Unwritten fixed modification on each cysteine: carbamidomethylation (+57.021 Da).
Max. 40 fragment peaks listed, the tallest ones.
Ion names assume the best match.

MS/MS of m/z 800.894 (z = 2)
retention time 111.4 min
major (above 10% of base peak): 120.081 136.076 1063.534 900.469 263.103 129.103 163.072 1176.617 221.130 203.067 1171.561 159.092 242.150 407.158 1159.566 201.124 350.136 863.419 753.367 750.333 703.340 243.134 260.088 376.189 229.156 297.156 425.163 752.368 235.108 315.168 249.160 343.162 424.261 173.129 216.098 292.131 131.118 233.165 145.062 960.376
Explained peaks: 163.072 y2; 201.124 b2; 900.469 b8; 1063.534 b9; 1176.617 b10; 145.062 y2-H2O; 260.088 y3-H2O; 407.158 y4-H2O; 173.129 a2; 203.067 internal DS; 235.108 internal FD-CO; 263.103 internal FD; 350.136 internal FDS; 376.189 internal IFD; 120.081 imm(F); 136.076 imm(Y)
What it could be:
1. SLLKEDDVYIFDSG: 85%
Mods: none | Formula: C72H109N15O26 | Calculated mass: 1599.7668 Da | Intensity explained: 59% | Bonds covered: 5 of 13 | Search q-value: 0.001 | Protein: Gelsolin-like domain-containing protein (NEMVEDRAFT_v1g243391, A7S7K4) | Location: 300-313

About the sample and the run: The sample was taken from Nematostella vectensis. Experimental condition: material: whole polyps (3 females pooled); strain: North Carolina population; treatment: control (20 °C, normal conditions). Digestion was done with trypsin. Recorded with HCD fragmentation (instrument: Q Exactive).